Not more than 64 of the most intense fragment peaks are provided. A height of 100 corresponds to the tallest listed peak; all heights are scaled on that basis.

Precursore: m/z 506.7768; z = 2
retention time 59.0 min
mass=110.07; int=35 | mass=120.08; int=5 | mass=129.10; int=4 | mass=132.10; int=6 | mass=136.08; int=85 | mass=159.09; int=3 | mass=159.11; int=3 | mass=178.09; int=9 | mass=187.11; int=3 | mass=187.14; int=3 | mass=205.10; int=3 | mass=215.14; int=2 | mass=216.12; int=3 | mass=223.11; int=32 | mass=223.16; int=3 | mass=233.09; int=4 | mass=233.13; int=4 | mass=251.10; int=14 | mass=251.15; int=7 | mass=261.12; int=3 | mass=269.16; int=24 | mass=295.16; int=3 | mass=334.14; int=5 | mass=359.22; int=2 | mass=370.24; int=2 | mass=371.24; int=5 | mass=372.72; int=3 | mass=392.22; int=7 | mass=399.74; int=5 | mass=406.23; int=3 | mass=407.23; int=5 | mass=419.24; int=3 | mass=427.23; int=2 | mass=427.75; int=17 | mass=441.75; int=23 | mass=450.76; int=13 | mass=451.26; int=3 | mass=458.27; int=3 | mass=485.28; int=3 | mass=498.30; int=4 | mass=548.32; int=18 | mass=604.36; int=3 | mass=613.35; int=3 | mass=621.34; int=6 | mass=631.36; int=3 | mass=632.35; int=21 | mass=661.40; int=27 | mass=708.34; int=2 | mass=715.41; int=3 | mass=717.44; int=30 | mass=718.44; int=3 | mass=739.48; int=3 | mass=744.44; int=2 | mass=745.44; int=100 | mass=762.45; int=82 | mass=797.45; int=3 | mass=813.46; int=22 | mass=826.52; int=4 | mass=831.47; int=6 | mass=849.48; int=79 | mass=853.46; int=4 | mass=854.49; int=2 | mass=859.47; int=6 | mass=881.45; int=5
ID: YSTIRPYL, 99%
Mods: none
Molecular formula: C48H73N11O13
Calculated monoisotopic mass: 1011.5389 Da
Explained intensity: 51%
Bond coverage: 7 of 7
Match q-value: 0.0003
Protein: RRP12-like protein (RRP12, Q5JTH9)
Protein's organism: Homo sapiens
Assignments:
* 132.10 = y1
* 136.08 = imm Y
* 187.14 = TI-CO internal
* 215.14 = TI internal
* 223.11 = a2
* 233.09 = b2-H2O
* 233.13 = PY-CO internal
* 251.10 = b2
* 261.12 = PY internal
* 295.16 = y2
* 334.14 = b3-H2O
* 371.24 = TIR internal
* 372.72 = y6-H2O^2
* 392.22 = y3
* 458.27 = STIR internal
* 548.32 = y4
* 621.34 = b5
* 661.40 = y5
* 744.44 = y6-H2O
* 762.45 = y6
* 831.47 = y7-H2O
* 849.48 = y7
* 853.46 = a7
* 881.45 = b7
Apparently also in the isolation window: AARSVFLHL [z=2] - y2 269.16, b5 485.28, b6 632.35, y6 715.41, b7 745.44

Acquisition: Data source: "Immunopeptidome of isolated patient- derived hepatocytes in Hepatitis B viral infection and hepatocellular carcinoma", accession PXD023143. Source species: Homo sapiens. Experimental condition: extract: HLA-I bound peptides (immunoprecipitation). The spectra come from peptides that were not subjected to protease digestion. Setup: Orbitrap Fusion Lumos, HCD.